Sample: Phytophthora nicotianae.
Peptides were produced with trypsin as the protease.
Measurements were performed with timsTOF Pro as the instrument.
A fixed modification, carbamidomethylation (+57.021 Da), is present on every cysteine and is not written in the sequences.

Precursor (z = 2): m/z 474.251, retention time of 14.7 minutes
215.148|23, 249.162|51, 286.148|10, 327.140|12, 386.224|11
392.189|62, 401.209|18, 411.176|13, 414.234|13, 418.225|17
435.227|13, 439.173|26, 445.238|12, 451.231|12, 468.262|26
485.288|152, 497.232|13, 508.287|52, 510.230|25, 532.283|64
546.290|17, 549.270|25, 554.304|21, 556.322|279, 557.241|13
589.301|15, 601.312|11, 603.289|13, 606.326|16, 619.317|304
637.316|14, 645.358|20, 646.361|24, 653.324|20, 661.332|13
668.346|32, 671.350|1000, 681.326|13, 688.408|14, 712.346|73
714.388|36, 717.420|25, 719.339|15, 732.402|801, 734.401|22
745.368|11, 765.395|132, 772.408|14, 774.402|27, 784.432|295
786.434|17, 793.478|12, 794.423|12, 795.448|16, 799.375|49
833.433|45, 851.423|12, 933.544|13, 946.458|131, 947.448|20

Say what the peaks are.
485.288 (y4), 556.322 (y5), 671.350 (y6), 784.432 (y7), 392.189 (b3), 468.262 (y4-NH3), 249.162 (a2)

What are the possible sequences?
YLDAPNVR (0.95)

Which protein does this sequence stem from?
Carboxypeptidase (AM587_10016269, A0A0W8C9H1), residues 363 to 370 (not unique: other genes encoding it, 6).

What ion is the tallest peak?
mz=671.350; ion=y6; description=the last 6 residues (DAPNVR), charge 1+